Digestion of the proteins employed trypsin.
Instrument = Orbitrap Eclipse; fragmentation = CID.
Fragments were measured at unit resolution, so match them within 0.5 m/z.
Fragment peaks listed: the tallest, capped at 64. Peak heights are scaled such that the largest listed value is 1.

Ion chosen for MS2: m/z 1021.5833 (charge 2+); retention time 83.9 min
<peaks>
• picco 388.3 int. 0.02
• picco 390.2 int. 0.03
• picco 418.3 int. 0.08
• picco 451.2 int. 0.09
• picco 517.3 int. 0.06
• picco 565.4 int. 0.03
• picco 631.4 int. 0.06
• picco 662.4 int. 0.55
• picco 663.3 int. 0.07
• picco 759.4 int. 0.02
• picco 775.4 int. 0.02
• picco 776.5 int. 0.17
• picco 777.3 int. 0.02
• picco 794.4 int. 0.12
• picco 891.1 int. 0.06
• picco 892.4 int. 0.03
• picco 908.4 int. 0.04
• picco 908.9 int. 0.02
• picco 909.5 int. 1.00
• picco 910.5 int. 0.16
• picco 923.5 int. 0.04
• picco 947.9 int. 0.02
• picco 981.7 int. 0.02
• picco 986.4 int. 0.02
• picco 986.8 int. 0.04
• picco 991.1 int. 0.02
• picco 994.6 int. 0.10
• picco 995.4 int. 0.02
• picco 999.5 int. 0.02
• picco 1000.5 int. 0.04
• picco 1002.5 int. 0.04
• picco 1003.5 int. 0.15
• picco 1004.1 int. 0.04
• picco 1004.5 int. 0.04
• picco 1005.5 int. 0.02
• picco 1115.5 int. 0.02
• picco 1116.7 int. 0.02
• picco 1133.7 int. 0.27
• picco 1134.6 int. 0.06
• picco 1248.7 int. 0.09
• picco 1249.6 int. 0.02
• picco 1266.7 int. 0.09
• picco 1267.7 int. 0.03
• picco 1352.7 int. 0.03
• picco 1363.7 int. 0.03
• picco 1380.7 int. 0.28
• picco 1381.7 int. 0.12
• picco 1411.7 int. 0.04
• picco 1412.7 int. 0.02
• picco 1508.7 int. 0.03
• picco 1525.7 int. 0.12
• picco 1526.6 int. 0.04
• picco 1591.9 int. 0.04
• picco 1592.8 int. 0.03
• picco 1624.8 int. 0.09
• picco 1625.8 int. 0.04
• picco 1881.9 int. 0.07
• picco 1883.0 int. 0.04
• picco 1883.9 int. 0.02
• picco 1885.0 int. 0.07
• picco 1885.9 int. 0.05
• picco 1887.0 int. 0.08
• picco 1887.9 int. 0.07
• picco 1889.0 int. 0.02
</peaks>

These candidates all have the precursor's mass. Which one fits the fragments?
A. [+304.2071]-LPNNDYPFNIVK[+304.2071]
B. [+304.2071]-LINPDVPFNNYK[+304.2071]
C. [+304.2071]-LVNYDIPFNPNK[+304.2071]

C, sequence [+304.2071]-LVNYDIPFNPNK[+304.2071].

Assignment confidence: 0.99
Identified fragments: 390.2 (a1+), 418.3 (b1+), 451.2 (y1+), 517.3 (b2+), 565.4 (y2+), 631.4 (b3+), 662.4 (y3+), 663.3 (y3+ 13C), 759.4 (y4-NH3+), 776.5 (y4+ or b4-H2O+), 794.4 (b4+), 892.4 (b5-NH3+), 909.5 (b5+), 910.5 (b5+ 13C), 923.5 (y5+), 994.6 (a6+), 1002.5 (y6-H2O+), 1003.5 (y6-NH3+), 1115.5 (y7-H2O+), 1116.7 (y7-NH3+), 1133.7 (y7+), 1134.6 (y7+ 13C), 1248.7 (y8+), 1266.7 (b8+), 1267.7 (b8+ 13C), 1352.7 (a9+), 1363.7 (b9-NH3+), 1380.7 (b9+), 1381.7 (b9+ 13C), 1411.7 (y9+), 1412.7 (y9+ 13C), 1508.7 (y10-NH3+), 1525.7 (y10+), 1526.6 (y10+ 13C), 1591.9 (b11+), 1592.8 (b11+ 13C), 1624.8 (y11+), 1625.8 (y11+ 13C)